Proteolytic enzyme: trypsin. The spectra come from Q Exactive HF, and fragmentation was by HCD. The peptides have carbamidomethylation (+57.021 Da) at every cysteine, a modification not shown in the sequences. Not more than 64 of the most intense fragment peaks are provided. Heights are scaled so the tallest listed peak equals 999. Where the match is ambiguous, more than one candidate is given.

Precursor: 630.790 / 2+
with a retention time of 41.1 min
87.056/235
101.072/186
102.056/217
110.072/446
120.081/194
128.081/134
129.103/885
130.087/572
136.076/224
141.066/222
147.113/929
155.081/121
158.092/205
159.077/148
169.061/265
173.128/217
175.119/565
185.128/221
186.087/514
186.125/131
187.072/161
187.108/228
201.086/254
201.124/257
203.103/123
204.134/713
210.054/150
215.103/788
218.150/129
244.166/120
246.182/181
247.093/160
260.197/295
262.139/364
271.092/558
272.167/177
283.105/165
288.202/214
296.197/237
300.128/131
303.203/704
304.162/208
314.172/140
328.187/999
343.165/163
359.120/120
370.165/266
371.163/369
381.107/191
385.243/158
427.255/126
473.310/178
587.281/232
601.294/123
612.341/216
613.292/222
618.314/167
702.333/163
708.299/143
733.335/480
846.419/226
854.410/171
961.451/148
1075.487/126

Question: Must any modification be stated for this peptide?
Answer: No, nothing to report.

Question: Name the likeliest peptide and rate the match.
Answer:
- ANNDIDENLDK (prob. 99%)

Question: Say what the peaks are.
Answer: imm(N) (87.056); imm(E) (102.056); y1-H2O+ (129.103); y1-NH3+ (130.087); y1+ (147.113); a2+ (158.092); b2-NH3+ (169.061); b2+ (186.087); y2+ (262.139); b3-NH3+ (283.105); b3+ (300.128); internal DEN (359.120); y5+ (618.314); y6+ (733.335); y7+ (846.419); y8+ (961.451); y9+ (1075.487)

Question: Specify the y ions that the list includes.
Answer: y1, y2, y5, y6, y7, y8 and y9.

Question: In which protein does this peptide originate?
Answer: Probable dynactin subunit 2 (dnc-2, Q09248, Caenorhabditis elegans), residues 228 to 238.

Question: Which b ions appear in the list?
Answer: b2 and b3.